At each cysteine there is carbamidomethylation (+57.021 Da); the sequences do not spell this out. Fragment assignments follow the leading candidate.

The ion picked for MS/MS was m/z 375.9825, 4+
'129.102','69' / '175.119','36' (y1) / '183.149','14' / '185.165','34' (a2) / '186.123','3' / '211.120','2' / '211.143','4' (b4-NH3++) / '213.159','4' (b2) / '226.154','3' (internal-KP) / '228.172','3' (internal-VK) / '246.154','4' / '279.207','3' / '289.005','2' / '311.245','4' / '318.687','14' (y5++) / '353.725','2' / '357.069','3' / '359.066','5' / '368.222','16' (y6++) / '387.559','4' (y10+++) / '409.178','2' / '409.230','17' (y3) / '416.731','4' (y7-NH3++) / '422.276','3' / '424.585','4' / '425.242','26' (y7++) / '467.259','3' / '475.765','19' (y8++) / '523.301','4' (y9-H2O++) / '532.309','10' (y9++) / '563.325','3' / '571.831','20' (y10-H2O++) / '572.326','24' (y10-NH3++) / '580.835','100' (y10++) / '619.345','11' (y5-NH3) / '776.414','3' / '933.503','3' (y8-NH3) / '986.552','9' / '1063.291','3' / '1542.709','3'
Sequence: LVKPLTNVARPHR
Reliability: almost certain, 99%
Modifications: none; Formula: C67H117N23O16; Calculated monoisotopic mass: 1499.9049 Da; Precursor mass error: -2.6 ppm; Share of listed intensity explained: 71%; From protein: Bone morphogenetic protein 15 (BMP15, O95972); Location: 97-109; Observed mass: 1499.901 Da; Order not shown by the fragments: L1-V2, A9-R10, P11-H12

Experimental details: The sample originates from Homo sapiens. The digest was prepared with trypsin. Fragmented using HCD.